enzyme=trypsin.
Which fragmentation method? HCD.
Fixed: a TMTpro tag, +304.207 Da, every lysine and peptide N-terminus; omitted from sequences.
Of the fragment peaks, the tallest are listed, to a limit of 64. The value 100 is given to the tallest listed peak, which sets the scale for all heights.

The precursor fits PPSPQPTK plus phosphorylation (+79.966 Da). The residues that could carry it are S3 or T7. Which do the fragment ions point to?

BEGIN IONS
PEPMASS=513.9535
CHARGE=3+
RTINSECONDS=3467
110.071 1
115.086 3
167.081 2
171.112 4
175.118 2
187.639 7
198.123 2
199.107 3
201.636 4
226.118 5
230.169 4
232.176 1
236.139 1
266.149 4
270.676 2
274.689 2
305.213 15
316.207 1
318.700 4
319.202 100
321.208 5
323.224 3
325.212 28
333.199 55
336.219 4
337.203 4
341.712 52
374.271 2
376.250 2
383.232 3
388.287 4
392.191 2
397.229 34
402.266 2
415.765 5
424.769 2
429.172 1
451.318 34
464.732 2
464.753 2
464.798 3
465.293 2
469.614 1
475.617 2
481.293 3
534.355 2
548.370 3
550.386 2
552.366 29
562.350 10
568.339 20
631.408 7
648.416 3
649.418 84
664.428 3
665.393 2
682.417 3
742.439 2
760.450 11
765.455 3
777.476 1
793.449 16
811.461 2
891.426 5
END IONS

Take y3++ at 325.212, y2 at 552.366 and y3 at 649.418: this evidence fits S3 and not T7. S3 is the modified position, so the peptide reads PPS[Phospho]PQPTK.

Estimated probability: 0.99
Peak labels:
451.318 → y1
552.366 → y2
649.418 → y3
325.212 → y3++
777.476 → y4
402.266 → b1
891.426 → b5
534.355 → y2-H2O
631.408 → y3-H2O
316.207 → y3-H2O++
760.450 → y4-NH3
568.339 → b3-H3PO4
665.393 → b4-H3PO4
793.449 → b5-H3PO4
374.271 → a1
481.293 → precursor-H3PO4+++
305.213 → tag ion